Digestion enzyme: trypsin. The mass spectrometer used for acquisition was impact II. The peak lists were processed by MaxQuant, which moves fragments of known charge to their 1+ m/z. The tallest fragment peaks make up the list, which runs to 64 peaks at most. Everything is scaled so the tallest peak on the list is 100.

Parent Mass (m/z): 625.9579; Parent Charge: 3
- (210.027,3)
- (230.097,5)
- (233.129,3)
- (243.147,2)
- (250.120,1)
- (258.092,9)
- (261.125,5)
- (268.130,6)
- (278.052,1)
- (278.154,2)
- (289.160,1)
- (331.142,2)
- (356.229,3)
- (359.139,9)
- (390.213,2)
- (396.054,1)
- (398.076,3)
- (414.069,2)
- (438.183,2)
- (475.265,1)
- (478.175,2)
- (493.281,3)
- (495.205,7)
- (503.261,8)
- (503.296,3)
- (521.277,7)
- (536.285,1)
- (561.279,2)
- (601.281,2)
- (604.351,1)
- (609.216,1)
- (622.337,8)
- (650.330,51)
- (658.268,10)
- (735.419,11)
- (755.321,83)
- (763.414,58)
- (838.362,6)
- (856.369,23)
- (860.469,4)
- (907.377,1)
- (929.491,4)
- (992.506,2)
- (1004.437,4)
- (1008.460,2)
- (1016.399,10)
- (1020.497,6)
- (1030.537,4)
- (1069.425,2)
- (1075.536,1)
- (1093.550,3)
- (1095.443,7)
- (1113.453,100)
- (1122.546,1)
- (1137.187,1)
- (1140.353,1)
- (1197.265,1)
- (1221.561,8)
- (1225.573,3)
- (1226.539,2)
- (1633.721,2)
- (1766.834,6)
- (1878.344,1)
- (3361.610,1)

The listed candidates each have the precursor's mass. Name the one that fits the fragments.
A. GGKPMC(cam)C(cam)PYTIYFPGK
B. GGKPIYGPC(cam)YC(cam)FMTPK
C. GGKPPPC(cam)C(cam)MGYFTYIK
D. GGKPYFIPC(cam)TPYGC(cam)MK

GGKPYFIPC(cam)TPYGC(cam)MK (D). Matched b and y ions per candidate: 2 for A, 2 for B, 2 for C and 17 for D.

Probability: 0.99
Assigned peaks: 1113.45 is y9+, 755.32 is y6+, 763.41 is b7+, 650.33 is b6+, 856.37 is y7+, 735.42 is a7+, 658.27 is y5+, 1016.40 is y8+, 258.09 is PC(cam) internal, 359.14 is PC(cam)T internal, 622.34 is a6+, 503.26 is b5+, 521.28 is PYFI internal, 1095.44 is y9-H2O+, 495.21 is y4+, 838.36 is y7-H2O+, 1020.50 is b9+, 261.13 is y2-NH3+, 230.10 is PC(cam)-CO internal, 860.47 is b8+, 278.15 is y2+, 1226.54 is y10+, 992.51 is a9+, 438.18 is y3+, 561.28 is b10++, 478.18 is y4-NH3+, 1633.72 is y13+, 243.15 is b3+, 609.22 is PYGC(cam)M internal, 536.29 is KPYF internal, 475.27 is a5+